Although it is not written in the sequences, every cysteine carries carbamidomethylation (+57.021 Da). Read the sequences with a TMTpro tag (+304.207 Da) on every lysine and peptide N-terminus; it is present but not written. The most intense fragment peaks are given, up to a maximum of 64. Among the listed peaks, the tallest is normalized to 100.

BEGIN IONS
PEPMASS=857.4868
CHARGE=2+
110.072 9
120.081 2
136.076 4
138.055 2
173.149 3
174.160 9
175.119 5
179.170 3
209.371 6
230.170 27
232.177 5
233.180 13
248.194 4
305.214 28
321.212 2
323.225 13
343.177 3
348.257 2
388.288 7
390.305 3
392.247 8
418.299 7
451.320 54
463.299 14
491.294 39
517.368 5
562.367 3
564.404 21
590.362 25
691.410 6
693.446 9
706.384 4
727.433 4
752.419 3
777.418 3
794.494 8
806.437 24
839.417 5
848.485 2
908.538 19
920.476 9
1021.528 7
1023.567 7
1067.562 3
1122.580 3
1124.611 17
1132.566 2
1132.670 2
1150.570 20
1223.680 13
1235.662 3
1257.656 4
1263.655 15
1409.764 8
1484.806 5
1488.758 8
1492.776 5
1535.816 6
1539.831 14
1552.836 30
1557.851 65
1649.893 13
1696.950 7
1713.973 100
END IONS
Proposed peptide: WVTDNTEIK (very strong, 99%)
Modified residues: only the fixed ones; Molecular formula: C65[13C]14H126N14[15N]4O23; Mass error: -0.2 ppm; Explained intensity: 58%; Bonds covered: 8 of 8; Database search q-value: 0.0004; Protein match: Titin (TTN, A0A9F5I8Y1); Protein positions: 16839-16847; Species: Python bivittatus; Stretches of unproven order: none
Peak labels: tag ion 305.214, y1 451.320, a1 463.299, b1 491.294, a2 562.367, y2 564.404, b2 590.362, b3 691.410, y3 693.446, y4 794.494, b4 806.437, precursor-18^2+ 848.485, y5 908.538, b5 920.476, b6 1021.528, y6 1023.567, a7 1122.580, y7 1124.611, b7-18 1132.566, b7 1150.570, y8 1223.680, a8 1235.662, b8 1263.655, precursor 1713.973

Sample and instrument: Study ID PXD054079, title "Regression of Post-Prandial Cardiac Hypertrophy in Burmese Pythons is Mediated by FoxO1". The sample originates from Python bivittatus. Sample details: material: heart ventricle tissue; mixed: pooled feeding timepoints (TMT multiplex). The proteins had been digested by trypsin. The instrument used was Q Exactive HF-X. Where isotope peaks gave a fragment's charge, it was converted to its singly charged m/z.